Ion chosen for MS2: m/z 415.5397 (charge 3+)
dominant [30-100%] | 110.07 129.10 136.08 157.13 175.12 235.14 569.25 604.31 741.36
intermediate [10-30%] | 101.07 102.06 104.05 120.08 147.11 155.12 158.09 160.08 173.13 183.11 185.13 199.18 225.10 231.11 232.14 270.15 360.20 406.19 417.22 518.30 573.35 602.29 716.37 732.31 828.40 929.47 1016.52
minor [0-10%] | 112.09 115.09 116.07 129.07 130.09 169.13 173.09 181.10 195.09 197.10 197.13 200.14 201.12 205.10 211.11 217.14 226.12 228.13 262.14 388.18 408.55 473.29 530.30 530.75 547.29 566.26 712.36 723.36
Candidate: ALMTSHGSVEGR
Match probability: 99%
Molecular formula: C50H85N17O18S
Mass error: -0.5 ppm
Intensity explained: 46%
Cleavages seen: 8 of 11
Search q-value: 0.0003
Organism: Homo sapiens
What each peak is: 175.12 [y1] | 232.14 [y2] | 181.10 [y3++] | 547.29 [y5] | 604.31 [y6] | 741.36 [y7] | 828.40 [y8] | 530.75 [y10++] | 185.13 [b2] | 417.22 [b4] | 158.09 [y1-NH3] | 723.36 [y7-H2O] | 406.19 [y8-NH3++] | 157.13 [a2] | 195.09 [int HG] | 197.10 [int SH-CO] | 225.10 [int SH] | 102.06 [E immonium] | 104.05 [M immonium] | 110.07 [H immonium] | 112.09 [R-NH3 immonium]

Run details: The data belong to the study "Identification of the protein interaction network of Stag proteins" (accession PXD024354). Material from Homo sapiens was analysed. Recorded for this sample: strain: HCT116 RAD21-mAID-mClover OsTIR1; material: chromatin-bound protein immunoprecipitate. Cleavage enzyme: trypsin. Tandem mass spectra were obtained on Q Exactive. Peaks come from MaxQuant's processed lists, in which most multiply charged fragments are given as 1+.